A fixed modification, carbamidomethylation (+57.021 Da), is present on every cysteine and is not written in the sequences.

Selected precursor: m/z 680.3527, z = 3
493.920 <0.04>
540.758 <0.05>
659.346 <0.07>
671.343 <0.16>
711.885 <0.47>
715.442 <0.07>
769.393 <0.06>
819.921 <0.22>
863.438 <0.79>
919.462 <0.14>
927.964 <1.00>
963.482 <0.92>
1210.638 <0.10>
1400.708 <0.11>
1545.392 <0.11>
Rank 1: IAESTDGRPHEMSVVAALR
Probability correct: 90%
Molecular formula: C85H143N27O29S; Mass error: +4.8 ppm; Cleavages seen: 7 of 18; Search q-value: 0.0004; Residues the ladder does not order: G7-M12, S13-R19
Fragment assignments: y17^2 at 927.96 | y18^2 at 963.48 | y16^2 at 863.44 | y13^2 at 711.89 | y15^2 at 819.92 | y17-NH3^2 at 919.46 | y7 at 715.44 | y14^2 at 769.39

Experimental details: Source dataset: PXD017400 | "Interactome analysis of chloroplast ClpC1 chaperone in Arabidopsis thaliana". Sample origin: Arabidopsis thaliana. Sample conditions: material: rosette leaf, StrepTactin affinity eluate. Digest: trypsin. Acquisition was done on Q Exactive.